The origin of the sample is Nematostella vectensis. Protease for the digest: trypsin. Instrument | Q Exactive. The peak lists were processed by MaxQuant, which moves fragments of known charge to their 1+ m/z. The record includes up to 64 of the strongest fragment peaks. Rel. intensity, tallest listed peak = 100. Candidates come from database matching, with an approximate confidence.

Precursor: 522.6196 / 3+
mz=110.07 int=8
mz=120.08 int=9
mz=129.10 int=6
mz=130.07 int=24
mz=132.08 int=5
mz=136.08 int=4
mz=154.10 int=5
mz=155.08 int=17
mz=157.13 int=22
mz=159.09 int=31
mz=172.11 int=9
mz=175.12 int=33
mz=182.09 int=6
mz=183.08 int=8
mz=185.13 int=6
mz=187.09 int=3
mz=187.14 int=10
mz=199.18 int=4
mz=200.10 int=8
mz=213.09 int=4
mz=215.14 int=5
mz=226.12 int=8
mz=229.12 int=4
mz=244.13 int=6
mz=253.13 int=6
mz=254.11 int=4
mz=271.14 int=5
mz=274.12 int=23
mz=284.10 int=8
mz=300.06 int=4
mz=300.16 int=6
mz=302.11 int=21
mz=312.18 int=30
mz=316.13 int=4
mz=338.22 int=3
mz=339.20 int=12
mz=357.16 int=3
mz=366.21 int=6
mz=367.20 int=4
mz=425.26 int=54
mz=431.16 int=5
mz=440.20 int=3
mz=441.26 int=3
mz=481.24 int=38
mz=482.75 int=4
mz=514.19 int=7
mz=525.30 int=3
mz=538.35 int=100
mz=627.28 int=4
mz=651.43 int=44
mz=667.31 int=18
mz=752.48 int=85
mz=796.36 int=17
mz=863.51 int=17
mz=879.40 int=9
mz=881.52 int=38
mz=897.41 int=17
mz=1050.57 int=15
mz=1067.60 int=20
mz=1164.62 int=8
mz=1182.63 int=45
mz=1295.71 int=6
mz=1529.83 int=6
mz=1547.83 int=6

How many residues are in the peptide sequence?
Length: 13 residues.

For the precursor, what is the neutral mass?
1564.837 Da, i.e. (m/z − 1.00728) × 3.

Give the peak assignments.
175.12 is y1 +R, 312.18 is y2 +H, 425.26 is y3 +L, 538.35 is y4 +L, 651.43 is y5 +I, 752.48 is y6 +T, 881.52 is y7 +E, 441.26 is y7(2+), 1067.60 is y8 +W, 1182.63 is y9 +D, 1295.71 is y10 +I, 200.10 is b2 +QA, 271.14 is b3 +A, 863.51 is y7-H2O, 1050.57 is y8-NH3, 525.30 is y8-H2O(2+), 1164.62 is y9-H2O, 182.09 is b2-H2O, 183.08 is b2-NH3, 253.13 is b3-H2O, 254.11 is b3-NH3, 366.21 is b4-H2O, 367.20 is b4-NH3, 481.24 is b5-H2O, 667.31 is b6-H2O, 796.36 is b7-H2O, 897.41 is b8-H2O, 172.11 is a2, 157.13 is int AI-CO, 185.13 is int AI, 187.14 is int TI-CO, 215.14 is int TI, 229.12 is int ID, 274.12 is int DW-CO, 300.16 is int AID, 302.11 is int DW, 316.13 is int WE, 431.16 is int DWE, 110.07 is imm. H, 159.09 is imm. W

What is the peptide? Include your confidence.
  QAAIDWETILLHR 0.99

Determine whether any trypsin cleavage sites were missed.
No missed sites.

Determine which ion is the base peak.
m/z 538.35 represents y4, namely the last 4 residues (LLHR), charge 1+.

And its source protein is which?
Uncharacterized protein (NEMVEDRAFT_v1g201975, A7RTM3), residues 129 to 141.

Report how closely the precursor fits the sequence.
Referenced to the computed m/z of 522.6193, the error is +0.5 ppm.